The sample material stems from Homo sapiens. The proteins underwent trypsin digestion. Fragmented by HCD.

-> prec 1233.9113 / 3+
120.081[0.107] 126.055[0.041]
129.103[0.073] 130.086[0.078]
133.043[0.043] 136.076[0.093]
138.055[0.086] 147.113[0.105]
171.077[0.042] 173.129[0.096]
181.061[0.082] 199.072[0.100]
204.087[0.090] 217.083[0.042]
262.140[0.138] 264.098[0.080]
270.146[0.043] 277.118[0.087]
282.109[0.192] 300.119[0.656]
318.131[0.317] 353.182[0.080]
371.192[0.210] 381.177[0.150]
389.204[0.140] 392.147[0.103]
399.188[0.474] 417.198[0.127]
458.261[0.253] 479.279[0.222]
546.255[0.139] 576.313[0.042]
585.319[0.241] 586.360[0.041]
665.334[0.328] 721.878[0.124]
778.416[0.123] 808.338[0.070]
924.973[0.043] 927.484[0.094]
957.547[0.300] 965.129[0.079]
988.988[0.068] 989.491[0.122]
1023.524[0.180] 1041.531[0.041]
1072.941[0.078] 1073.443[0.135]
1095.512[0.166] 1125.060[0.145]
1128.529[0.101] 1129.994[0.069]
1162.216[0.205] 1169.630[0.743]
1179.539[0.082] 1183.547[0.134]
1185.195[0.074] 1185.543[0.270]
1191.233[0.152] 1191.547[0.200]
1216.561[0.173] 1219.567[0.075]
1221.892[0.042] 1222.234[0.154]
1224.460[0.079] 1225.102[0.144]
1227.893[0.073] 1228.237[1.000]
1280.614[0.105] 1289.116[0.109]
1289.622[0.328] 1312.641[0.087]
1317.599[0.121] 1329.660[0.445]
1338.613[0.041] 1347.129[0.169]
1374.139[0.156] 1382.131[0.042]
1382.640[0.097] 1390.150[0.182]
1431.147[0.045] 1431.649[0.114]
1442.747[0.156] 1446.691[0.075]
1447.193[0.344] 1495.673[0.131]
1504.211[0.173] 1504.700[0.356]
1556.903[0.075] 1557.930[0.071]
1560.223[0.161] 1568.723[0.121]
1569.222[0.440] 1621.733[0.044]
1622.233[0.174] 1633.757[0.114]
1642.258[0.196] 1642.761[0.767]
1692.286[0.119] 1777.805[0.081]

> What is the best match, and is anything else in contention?
ESTVFEDLSDEAERDEYELLC[Carbamidomethyl]PDNTRKPVDK
Posterior probability: 99%

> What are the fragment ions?
120.081: imm F, 129.103: y(1)-H2O, 130.086: y(1)-NH3, 133.043: imm C(cam), 136.076: imm Y, 147.113: y(1), 199.072: b(2)-H2O, 217.083: b(2), 262.140: y(2), 277.118: int. FE, 300.119: b(3)-H2O, 318.131: b(3), 389.204: a(4), 392.147: int. FED, 399.188: b(4)-H2O, 417.198: b(4), 458.261: y(4), 479.279: y(8)++, 546.255: b(5)-H2O, 576.313: y(10)-H2O++, 585.319: y(10)++, 586.360: y(5), 665.334: y(11)++, 721.878: y(12)++, 778.416: y(13)++, 808.338: b(7), 957.547: y(8), 988.988: y(16)++, 989.491: y(16)++ isotope, 1072.941: b(18)++, 1073.443: b(18)++ isotope, 1169.630: y(10), 1227.893: precursor-H2O+++, 1228.237: precursor-NH3+++, 1280.614: y(21)-NH3++, 1289.116: y(21)++, 1289.622: y(21)++ isotope, 1312.641: y(11)-NH3, 1329.660: y(11), 1390.150: y(23)++, 1442.747: y(12), 1446.691: y(24)++, 1504.211: y(25)++, 1504.700: y(25)++ isotope, 1560.223: y(26)-NH3++, 1568.723: y(26)++, 1569.222: y(26)++ isotope, 1621.733: b(27)++, 1633.757: y(27)-NH3++, 1642.258: y(27)++

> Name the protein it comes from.
Lactotransferrin (LTF, P02788), residues 230 to 260.

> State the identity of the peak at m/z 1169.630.
At m/z 1169.630: y(10), corresponding to the last 10 residues (PDNTRKPVDK), charge 1+.